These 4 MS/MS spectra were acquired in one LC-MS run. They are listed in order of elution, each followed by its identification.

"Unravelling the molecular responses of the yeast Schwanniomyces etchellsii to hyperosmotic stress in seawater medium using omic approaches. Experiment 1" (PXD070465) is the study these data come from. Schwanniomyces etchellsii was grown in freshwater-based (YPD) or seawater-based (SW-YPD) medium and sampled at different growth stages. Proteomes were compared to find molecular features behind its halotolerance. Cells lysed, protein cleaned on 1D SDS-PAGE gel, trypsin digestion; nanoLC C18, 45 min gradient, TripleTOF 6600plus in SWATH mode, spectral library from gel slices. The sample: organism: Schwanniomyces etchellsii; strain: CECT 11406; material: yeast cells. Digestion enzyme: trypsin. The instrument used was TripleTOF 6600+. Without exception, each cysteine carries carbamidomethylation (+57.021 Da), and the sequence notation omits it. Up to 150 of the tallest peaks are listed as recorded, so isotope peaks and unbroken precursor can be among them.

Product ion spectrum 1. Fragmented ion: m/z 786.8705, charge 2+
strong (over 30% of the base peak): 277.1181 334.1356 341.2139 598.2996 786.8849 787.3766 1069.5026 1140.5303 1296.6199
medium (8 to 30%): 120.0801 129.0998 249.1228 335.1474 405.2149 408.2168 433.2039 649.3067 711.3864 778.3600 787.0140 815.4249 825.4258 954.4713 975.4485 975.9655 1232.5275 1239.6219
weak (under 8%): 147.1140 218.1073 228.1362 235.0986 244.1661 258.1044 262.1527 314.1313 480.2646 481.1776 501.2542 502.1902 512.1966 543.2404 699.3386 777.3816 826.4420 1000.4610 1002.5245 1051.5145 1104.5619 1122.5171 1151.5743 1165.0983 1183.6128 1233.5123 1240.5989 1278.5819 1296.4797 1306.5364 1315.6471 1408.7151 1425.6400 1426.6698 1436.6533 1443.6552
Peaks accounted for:
147.1140: y1 +K
244.1661: y2 +P
341.2139: y3 +P
501.2542: y4 +C
598.2996: y5 +P
711.3864: y6 +I
825.4258: y7 +N
954.4713: y8 +E
1069.5026: y9 +D
1140.5303: y10 +A
1239.6219: y11 +V
1296.6199: y12 +G
1425.6400: y13 +E
277.1181: b2 +FE
334.1356: b3 +G
433.2039: b4 +V
975.4485: b9
1232.5275: b11 +PC
1122.5171: y10-18
249.1228: a2
405.2149: a4
778.3600: precursor-17^2
228.1362: int. NI
120.0801: immonium F
Candidate: FEGVADENIPCPPK [almost certain, 99%]
Precursor error: -1.6 ppm

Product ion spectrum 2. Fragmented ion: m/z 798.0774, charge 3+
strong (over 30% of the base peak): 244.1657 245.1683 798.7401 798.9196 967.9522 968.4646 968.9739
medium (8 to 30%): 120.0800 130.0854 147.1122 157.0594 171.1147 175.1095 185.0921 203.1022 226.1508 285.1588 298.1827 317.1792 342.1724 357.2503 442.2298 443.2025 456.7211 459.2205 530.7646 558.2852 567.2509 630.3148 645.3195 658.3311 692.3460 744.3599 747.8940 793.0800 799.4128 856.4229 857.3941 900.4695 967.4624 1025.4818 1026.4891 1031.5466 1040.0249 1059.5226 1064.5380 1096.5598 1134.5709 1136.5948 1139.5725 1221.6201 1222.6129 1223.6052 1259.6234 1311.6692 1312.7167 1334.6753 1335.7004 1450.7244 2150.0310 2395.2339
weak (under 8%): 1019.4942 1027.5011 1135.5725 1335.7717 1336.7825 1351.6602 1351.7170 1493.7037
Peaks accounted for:
147.1122: y1 +K
244.1657: y2 +P
357.2503: y3 +I
900.4695: y8
1134.5709: y10 +AY
1221.6201: y11 +S
1334.6753: y12 +L
203.1022: b2 +TT
130.0854: y1-17
442.2298: y8-17^2
185.0921: b2-18
1311.6692: b12-18
175.1095: a2
459.2205: int. SKDQ
120.0800: immonium F
245.1683: y2 iso1
1135.5725: y10 iso1
1222.6129: y11 iso1
Candidate: TTLSKDQHFLSAYDSNQVIPK [highly likely, 90%]
Precursor error: +1.4 ppm

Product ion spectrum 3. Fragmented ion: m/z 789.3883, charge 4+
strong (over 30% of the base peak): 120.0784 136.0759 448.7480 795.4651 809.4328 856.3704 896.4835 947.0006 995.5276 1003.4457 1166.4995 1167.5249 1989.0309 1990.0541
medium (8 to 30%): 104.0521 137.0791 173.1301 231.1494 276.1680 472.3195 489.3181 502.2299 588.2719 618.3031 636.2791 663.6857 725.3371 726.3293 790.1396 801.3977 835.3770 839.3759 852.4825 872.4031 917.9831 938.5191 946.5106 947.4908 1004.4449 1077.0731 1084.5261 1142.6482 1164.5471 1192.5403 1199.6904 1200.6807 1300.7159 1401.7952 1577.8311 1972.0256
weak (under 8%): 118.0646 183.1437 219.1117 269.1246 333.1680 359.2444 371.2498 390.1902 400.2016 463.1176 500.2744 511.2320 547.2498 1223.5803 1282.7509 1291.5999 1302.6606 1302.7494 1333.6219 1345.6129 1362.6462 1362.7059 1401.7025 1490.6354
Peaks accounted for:
359.2444: y3 +LAR
472.3195: y4 +L
795.4651: y6 +WH
1142.6482: y9 +PLH
1199.6904: y10 +G
1300.7159: y11 +T
1401.7952: y12 +T
917.9831: y16^2
946.5106: y17^2 +G
1989.0309: y18 +P
663.6857: y18^3
725.3371: b7
856.3704: b8 +M
1003.4457: b9 +F
502.2299: b9^2
1166.4995: b10 +Y
1972.0256: y18-17
636.2791: b6-18
1333.6219: b24-17^2
219.1117: int. FA
104.0521: immonium M
120.0784: immonium F
136.0759: immonium Y
137.0791: immonium Y iso1
1004.4449: b9 iso1
Candidate: APHNSFAMFYPGAFNTTTGPLHWHLLAR [highly likely, 90%]
Precursor error: -4.9 ppm

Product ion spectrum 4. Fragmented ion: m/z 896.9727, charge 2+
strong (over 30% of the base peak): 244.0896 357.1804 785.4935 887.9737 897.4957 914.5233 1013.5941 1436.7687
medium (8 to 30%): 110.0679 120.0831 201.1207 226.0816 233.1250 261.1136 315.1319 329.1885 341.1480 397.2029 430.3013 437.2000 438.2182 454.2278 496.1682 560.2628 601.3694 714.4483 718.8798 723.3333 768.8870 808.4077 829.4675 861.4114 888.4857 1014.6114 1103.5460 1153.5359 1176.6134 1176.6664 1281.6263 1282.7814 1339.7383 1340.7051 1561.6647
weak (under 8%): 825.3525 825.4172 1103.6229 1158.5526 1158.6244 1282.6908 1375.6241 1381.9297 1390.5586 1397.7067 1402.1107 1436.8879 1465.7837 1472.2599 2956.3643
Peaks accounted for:
430.3013: y4
601.3694: y6 +GN
714.4483: y7 +L
785.4935: y8 +A
914.5233: y9 +E
1013.5941: y10 +V
1176.6664: y11 +Y
1339.7383: y12 +Y
1436.7687: y13 +P
718.8798: y13^2
244.0896: b2 +QD
357.1804: b3 +L
454.2278: b4 +P
201.1207: y2-17
226.0816: b2-18
437.2000: b4-17
861.4114: b7-18
329.1885: a3
887.9737: precursor-18^2
723.3333: int. PYYVEA
Candidate: QDLPYYVEALGNVLAK [highly likely, 90%]
Precursor error: -5.5 ppm